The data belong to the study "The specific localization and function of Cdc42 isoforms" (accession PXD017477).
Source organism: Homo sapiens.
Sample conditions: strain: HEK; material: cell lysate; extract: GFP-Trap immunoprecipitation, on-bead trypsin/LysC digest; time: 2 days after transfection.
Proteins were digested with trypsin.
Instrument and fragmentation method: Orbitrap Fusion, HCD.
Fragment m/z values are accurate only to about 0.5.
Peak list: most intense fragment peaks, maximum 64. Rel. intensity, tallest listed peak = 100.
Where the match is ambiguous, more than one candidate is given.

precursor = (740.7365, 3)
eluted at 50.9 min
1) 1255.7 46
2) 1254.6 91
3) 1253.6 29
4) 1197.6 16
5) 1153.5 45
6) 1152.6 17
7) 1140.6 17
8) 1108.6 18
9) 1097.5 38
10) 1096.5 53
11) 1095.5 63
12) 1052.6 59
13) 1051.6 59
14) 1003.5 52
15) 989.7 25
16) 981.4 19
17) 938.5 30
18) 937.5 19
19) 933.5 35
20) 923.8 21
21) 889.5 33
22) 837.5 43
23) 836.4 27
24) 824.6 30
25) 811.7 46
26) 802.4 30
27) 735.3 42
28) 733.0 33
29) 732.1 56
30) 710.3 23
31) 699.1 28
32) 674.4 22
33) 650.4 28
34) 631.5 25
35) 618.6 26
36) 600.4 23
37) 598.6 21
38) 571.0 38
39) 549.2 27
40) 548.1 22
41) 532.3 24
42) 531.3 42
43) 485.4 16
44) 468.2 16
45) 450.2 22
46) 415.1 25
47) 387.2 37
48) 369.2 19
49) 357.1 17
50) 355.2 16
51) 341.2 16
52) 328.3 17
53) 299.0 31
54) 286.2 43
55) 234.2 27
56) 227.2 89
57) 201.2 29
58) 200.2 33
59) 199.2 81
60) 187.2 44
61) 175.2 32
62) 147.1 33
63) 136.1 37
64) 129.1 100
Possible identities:
- KDLELALSPIHNSSALPTTGR	highly likely
Chemical formula: C96H162N28O32; Calculated monoisotopic mass: 2219.1910 Da; Bonds covered: 9 of 20; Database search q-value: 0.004; Source protein: Serine/threonine-protein kinase greatwall (MASTL, Q96GX5); Residues: 363-383; Species: Homo sapiens
Fragment matches:
175.2  y1
357.1  b3
531.3  y5
571.0  y11²⁺
600.4  b11-H2O²⁺
710.3  b13²⁺ or y14-H2O²⁺
802.4  y8
811.7  y16²⁺
836.4  b16-H2O²⁺
889.5  y9
1003.5  y10
1140.6  y11
1253.6  y12